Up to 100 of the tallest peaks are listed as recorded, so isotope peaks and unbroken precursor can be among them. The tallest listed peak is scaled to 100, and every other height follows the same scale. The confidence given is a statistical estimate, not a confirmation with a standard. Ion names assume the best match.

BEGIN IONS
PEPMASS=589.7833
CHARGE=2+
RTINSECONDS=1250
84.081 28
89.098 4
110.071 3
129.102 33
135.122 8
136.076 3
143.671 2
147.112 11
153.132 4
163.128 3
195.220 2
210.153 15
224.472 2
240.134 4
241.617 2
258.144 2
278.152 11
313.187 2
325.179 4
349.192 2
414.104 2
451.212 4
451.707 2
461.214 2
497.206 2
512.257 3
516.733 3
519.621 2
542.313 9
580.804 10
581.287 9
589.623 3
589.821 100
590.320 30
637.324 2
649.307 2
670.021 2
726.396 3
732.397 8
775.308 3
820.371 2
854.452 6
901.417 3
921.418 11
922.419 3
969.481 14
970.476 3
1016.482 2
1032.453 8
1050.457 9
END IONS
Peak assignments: y1 (147.112), y2 (278.152), y3 (349.192), y4 (512.257), y5 (649.307), y7 (820.371), y8 (921.418), y8++ (461.214), y9 (1050.457), b2 (258.144), b8 (901.417), b8++ (451.212), b9 (1032.453), b9++ (516.733), y1-H2O (129.102), b2-H2O (240.134), imm(K-NH3) (84.081), imm(H) (110.071), imm(Y) (136.076), y8 iso1 (922.419)
Hits:
- KETGNHYAMK (99%)
Formula: C50H79N15O16S
Calculated monoisotopic mass: 1177.5550 Da
Mass error: -2.5 ppm
Explained intensity: 36%
From protein: cAMP-dependent protein kinase catalytic subunit alpha (PRKACA, P17612)
Measured neutral mass: 1177.552 Da

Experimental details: The analysed material came from Homo sapiens. Conditions of this sample: strain: HCA2-hTert; material: primary fibroblasts; genotype: ATG7 knockout; treatment: heavy SILAC labeling (13C6 Arg, 13C6 Lys); time: 2 days of labeling; medium: SILAC MEM with 15% dialyzed FBS; setting: confluent quiescent culture. MS2 fragmentation method: HCD.